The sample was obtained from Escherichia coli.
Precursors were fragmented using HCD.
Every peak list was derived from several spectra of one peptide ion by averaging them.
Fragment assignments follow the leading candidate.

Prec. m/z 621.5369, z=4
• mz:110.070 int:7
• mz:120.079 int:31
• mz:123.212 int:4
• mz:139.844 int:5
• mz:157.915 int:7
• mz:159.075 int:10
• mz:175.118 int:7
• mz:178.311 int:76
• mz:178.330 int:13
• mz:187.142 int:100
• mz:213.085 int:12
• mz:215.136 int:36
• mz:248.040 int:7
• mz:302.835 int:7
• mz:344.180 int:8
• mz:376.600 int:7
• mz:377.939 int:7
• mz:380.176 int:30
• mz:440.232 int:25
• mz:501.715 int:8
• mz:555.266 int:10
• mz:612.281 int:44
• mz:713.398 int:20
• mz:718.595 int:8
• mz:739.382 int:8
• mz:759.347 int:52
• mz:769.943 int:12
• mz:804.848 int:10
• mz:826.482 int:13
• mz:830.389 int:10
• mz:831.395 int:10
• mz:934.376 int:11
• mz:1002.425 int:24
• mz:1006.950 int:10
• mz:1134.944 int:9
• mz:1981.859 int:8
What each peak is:
a2 187.142
y7 759.347
y6 612.281
b2 215.136
imm. F 120.079
y7++ 380.176
y4 440.232
y10 1002.425
y8 iso1 831.395
y5 555.266
y8 830.389
b3 344.180
y10++ 501.715
y1 175.118
imm. H 110.070
Candidate: TLEEAEAAVHDMLAGN(deam)AFGDAGHR
Confidence in the match: 90%
Calculated monoisotopic mass: 2482.1183 Da | Explained intensity: 60% | Bonds covered: 9 of 23 | Protein: Phosphoribosylamine--glycine ligase (purD, P15640) | Location: 160-183 | Protein's organism: Escherichia coli | Residues the ladder does not order: T1-L2, E4-A14, G15-N16, A21-H23